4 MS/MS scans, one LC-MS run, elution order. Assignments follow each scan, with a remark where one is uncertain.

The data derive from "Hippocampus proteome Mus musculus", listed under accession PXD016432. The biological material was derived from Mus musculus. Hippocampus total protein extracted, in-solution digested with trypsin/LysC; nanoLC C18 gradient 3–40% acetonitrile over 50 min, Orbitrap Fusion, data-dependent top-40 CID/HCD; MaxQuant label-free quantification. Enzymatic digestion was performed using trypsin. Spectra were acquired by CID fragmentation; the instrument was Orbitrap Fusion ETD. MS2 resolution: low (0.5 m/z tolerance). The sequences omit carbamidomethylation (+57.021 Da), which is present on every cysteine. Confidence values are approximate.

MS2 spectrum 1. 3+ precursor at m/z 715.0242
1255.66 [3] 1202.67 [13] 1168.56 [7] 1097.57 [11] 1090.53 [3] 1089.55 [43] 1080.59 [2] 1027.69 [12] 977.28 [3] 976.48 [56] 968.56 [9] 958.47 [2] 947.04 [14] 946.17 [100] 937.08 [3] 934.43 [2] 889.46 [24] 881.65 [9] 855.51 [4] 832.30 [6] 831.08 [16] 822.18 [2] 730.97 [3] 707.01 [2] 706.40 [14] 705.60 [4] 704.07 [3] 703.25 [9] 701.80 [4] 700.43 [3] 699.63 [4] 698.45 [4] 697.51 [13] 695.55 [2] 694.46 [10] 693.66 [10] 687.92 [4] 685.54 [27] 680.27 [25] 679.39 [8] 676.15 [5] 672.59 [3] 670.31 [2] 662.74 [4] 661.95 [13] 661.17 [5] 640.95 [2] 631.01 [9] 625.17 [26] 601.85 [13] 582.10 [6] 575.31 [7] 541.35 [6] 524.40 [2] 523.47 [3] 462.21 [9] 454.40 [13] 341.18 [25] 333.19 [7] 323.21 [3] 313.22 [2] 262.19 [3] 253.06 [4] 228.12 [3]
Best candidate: VGEFSGANKEKLEASITEYA [likely]
Labelled peaks:
1255.66 [3] [n/a] 1202.67 [13] [n/a] 1168.56 [7] [n/a] 1097.57 [11] [n/a] 1090.53 [3] [n/a] 1089.55 [43] [n/a] 1080.59 [2] [n/a] 1027.69 [12] [b19++] 977.28 [3] [n/a] 976.48 [56] [n/a] 968.56 [9] [n/a] 958.47 [2] [n/a] 947.04 [14] [n/a] 946.17 [100] [b18++] 937.08 [3] [n/a] 934.43 [2] [n/a] 889.46 [24] [n/a] 881.65 [9] [b17++] 855.51 [4] [n/a] 832.30 [6] [n/a] 831.08 [16] [b16++] 822.18 [2] [n/a] 730.97 [3] [b14++] 707.01 [2] [n/a] 706.40 [14] [n/a] 705.60 [4] [n/a] 704.07 [3] [n/a] 703.25 [9] [n/a] 701.80 [4] [n/a] 700.43 [3] [n/a] 699.63 [4] [n/a] 698.45 [4] [n/a] 697.51 [13] [n/a] 695.55 [2] [n/a] 694.46 [10] [n/a] 693.66 [10] [n/a] 687.92 [4] [n/a] 685.54 [27] [b19+++] 680.27 [25] [n/a] 679.39 [8] [n/a] 676.15 [5] [n/a] 672.59 [3] [n/a] 670.31 [2] [n/a] 662.74 [4] [n/a] 661.95 [13] [n/a] 661.17 [5] [n/a] 640.95 [2] [n/a] 631.01 [9] [b12++] 625.17 [26] [n/a] 601.85 [13] [n/a] 582.10 [6] [n/a] 575.31 [7] [n/a] 541.35 [6] [n/a] 524.40 [2] [n/a] 523.47 [3] [n/a] 462.21 [9] [n/a] 454.40 [13] [n/a] 341.18 [25] [n/a] 333.19 [7] [n/a] 323.21 [3] [n/a] 313.22 [2] [n/a] 262.19 [3] [n/a] 253.06 [4] [y2] 228.12 [3] [n/a]

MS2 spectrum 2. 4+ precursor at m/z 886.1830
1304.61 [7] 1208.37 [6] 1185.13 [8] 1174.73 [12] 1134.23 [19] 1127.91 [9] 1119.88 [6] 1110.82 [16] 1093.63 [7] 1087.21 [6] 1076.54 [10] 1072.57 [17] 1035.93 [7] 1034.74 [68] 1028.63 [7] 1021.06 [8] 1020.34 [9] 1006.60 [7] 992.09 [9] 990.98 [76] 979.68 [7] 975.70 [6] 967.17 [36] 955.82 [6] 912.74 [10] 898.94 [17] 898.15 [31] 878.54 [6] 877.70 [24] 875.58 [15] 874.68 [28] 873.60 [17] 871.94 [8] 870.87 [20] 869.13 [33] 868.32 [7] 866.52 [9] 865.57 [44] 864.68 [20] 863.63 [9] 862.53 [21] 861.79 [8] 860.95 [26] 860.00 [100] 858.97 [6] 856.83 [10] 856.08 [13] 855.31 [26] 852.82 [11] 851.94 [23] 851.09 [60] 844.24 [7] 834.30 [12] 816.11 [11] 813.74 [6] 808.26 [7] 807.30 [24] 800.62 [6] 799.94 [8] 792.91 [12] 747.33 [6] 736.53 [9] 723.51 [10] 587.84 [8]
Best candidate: AAADLMAYCEAHAKEDPLLTPVPASENPFREK [probable]
PTMs: only the fixed ones | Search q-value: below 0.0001 | Species: Mus musculus | Order not fixed by the main ion series: A3-M6, A7-Y8, C9-H12, A13-K14, P17-L18, T20-V22, P23-A24, S25-K32
Labelled peaks:
1304.61 [7] [b12] 1208.37 [6] [n/a] 1185.13 [8] [n/a] 1174.73 [12] [y10] 1134.23 [19] [y30+++] 1127.91 [9] [n/a] 1119.88 [6] [y20++] 1110.82 [16] [n/a] 1093.63 [7] [n/a] 1087.21 [6] [n/a] 1076.54 [10] [n/a] 1072.57 [17] [n/a] 1035.93 [7] [n/a] 1034.74 [68] [n/a] 1028.63 [7] [n/a] 1021.06 [8] [n/a] 1020.34 [9] [y18++] 1006.60 [7] [y8] 992.09 [9] [n/a] 990.98 [76] [y26+++] 979.68 [7] [b18++] 975.70 [6] [n/a] 967.17 [36] [y25+++ or b9] 955.82 [6] [y17++] 912.74 [10] [n/a] 898.94 [17] [n/a] 898.15 [31] [y16++] 878.54 [6] [n/a] 877.70 [24] [n/a] 875.58 [15] [n/a] 874.68 [28] [b16++] 873.60 [17] [n/a] 871.94 [8] [n/a] 870.87 [20] [n/a] 869.13 [33] [n/a] 868.32 [7] [n/a] 866.52 [9] [n/a] 865.57 [44] [b16-H2O++] 864.68 [20] [n/a] 863.63 [9] [n/a] 862.53 [21] [n/a] 861.79 [8] [n/a] 860.95 [26] [n/a] 860.00 [100] [n/a] 858.97 [6] [n/a] 856.83 [10] [n/a] 856.08 [13] [n/a] 855.31 [26] [n/a] 852.82 [11] [n/a] 851.94 [23] [n/a] 851.09 [60] [n/a] 844.24 [7] [n/a] 834.30 [12] [n/a] 816.11 [11] [n/a] 813.74 [6] [n/a] 808.26 [7] [b8 iso1] 807.30 [24] [b8] 800.62 [6] [n/a] 799.94 [8] [n/a] 792.91 [12] [y14++ or y21+++] 747.33 [6] [n/a] 736.53 [9] [y13++] 723.51 [10] [n/a] 587.84 [8] [y10++]

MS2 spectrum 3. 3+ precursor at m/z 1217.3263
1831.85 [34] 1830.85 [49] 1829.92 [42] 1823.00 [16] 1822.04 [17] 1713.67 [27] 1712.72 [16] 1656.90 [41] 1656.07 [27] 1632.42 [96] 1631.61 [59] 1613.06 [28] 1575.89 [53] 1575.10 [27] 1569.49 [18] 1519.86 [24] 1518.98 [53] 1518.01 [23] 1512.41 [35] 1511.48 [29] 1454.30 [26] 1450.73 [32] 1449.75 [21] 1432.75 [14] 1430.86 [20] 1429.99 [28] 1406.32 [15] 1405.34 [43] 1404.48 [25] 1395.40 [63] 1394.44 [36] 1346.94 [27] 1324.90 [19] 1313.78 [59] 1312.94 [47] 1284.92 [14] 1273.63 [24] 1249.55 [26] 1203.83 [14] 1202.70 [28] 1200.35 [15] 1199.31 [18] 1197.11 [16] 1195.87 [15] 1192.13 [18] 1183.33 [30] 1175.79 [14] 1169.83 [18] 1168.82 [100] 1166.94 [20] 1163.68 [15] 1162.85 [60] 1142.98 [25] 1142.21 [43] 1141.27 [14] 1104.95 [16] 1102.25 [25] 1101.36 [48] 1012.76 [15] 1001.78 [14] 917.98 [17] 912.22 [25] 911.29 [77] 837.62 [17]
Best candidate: LIISSDYAYGATGHPGIIPPHATLVFDVELLKLE [probable]
PTMs: none | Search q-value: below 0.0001 | Species: Mus musculus | Order not fixed by the main ion series: S4-D6, G10-H14, P15-I18, P19-V25, V28-L30, K32-E34
Labelled peaks:
1831.85 [34] [n/a] 1830.85 [49] [b18 iso1] 1829.92 [42] [b18] 1823.00 [16] [n/a] 1822.04 [17] [n/a] 1713.67 [27] [n/a] 1712.72 [16] [y32++] 1656.90 [41] [n/a] 1656.07 [27] [y31++] 1632.42 [96] [n/a] 1631.61 [59] [b31++] 1613.06 [28] [n/a] 1575.89 [53] [n/a] 1575.10 [27] [b30++] 1569.49 [18] [n/a] 1519.86 [24] [n/a] 1518.98 [53] [n/a] 1518.01 [23] [n/a] 1512.41 [35] [n/a] 1511.48 [29] [y28++] 1454.30 [26] [n/a] 1450.73 [32] [n/a] 1449.75 [21] [b14] 1432.75 [14] [n/a] 1430.86 [20] [n/a] 1429.99 [28] [y27++] 1406.32 [15] [n/a] 1405.34 [43] [n/a] 1404.48 [25] [b27++] 1395.40 [63] [b27-H2O++] 1394.44 [36] [y26++] 1346.94 [27] [b26++] 1324.90 [19] [n/a] 1313.78 [59] [n/a] 1312.94 [47] [y25++] 1284.92 [14] [n/a] 1273.63 [24] [b25++] 1249.55 [26] [n/a] 1203.83 [14] [n/a] 1202.70 [28] [n/a] 1200.35 [15] [n/a] 1199.31 [18] [n/a] 1197.11 [16] [n/a] 1195.87 [15] [n/a] 1192.13 [18] [n/a] 1183.33 [30] [n/a] 1175.79 [14] [n/a] 1169.83 [18] [n/a] 1168.82 [100] [n/a] 1166.94 [20] [n/a] 1163.68 [15] [n/a] 1162.85 [60] [n/a] 1142.98 [25] [n/a] 1142.21 [43] [y32+++] 1141.27 [14] [n/a] 1104.95 [16] [n/a] 1102.25 [25] [n/a] 1101.36 [48] [y20++] 1012.76 [15] [b20++ or b29+++] 1001.78 [14] [n/a] 917.98 [17] [n/a] 912.22 [25] [n/a] 911.29 [77] [y16++] 837.62 [17] [n/a]

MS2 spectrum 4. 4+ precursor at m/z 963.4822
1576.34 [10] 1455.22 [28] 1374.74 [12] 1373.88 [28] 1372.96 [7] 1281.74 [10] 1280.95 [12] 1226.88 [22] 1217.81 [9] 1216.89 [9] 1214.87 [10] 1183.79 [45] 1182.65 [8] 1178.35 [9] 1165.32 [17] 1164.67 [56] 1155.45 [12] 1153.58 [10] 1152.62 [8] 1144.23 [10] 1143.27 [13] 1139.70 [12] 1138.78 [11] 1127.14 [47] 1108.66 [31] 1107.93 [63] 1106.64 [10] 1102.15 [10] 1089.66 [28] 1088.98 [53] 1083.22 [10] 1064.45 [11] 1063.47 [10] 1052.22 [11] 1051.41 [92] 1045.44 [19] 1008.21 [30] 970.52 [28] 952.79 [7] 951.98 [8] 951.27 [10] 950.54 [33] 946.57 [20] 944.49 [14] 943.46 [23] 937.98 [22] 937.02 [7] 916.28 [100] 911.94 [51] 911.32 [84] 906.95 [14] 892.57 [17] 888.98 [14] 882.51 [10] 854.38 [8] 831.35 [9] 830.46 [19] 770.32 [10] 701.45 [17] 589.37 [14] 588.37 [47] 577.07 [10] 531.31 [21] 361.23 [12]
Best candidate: CATILLQGKEQPLDEEMKEAFQNAYLELGGLGER [probable]
PTMs: only the fixed ones | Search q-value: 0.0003 | Species: Mus musculus | Order not fixed by the main ion series: C1-A20, N23-A24, G30-L31, G32-R34
Labelled peaks:
1576.34 [10] [n/a] 1455.22 [28] [n/a] 1374.74 [12] [n/a] 1373.88 [28] [n/a] 1372.96 [7] [b24++] 1281.74 [10] [n/a] 1280.95 [12] [b22++] 1226.88 [22] [n/a] 1217.81 [9] [n/a] 1216.89 [9] [b21++] 1214.87 [10] [n/a] 1183.79 [45] [n/a] 1182.65 [8] [n/a] 1178.35 [9] [n/a] 1165.32 [17] [n/a] 1164.67 [56] [b31+++] 1155.45 [12] [n/a] 1153.58 [10] [n/a] 1152.62 [8] [n/a] 1144.23 [10] [n/a] 1143.27 [13] [b20++] 1139.70 [12] [n/a] 1138.78 [11] [n/a] 1127.14 [47] [n/a] 1108.66 [31] [n/a] 1107.93 [63] [b19++ or b29+++] 1106.64 [10] [y10] 1102.15 [10] [n/a] 1089.66 [28] [y10-NH3] 1088.98 [53] [b28+++] 1083.22 [10] [n/a] 1064.45 [11] [n/a] 1063.47 [10] [n/a] 1052.22 [11] [n/a] 1051.41 [92] [n/a] 1045.44 [19] [n/a] 1008.21 [30] [b26+++] 970.52 [28] [n/a] 952.79 [7] [n/a] 951.98 [8] [n/a] 951.27 [10] [n/a] 950.54 [33] [n/a] 946.57 [20] [n/a] 944.49 [14] [y9 iso1] 943.46 [23] [y9] 937.98 [22] [n/a] 937.02 [7] [n/a] 916.28 [100] [b24+++] 911.94 [51] [n/a] 911.32 [84] [n/a] 906.95 [14] [n/a] 892.57 [17] [n/a] 888.98 [14] [n/a] 882.51 [10] [n/a] 854.38 [8] [b22+++] 831.35 [9] [y8 iso1] 830.46 [19] [y8] 770.32 [10] [n/a] 701.45 [17] [y7] 589.37 [14] [y6 iso1] 588.37 [47] [y6] 577.07 [10] [n/a] 531.31 [21] [y5] 361.23 [12] [y3]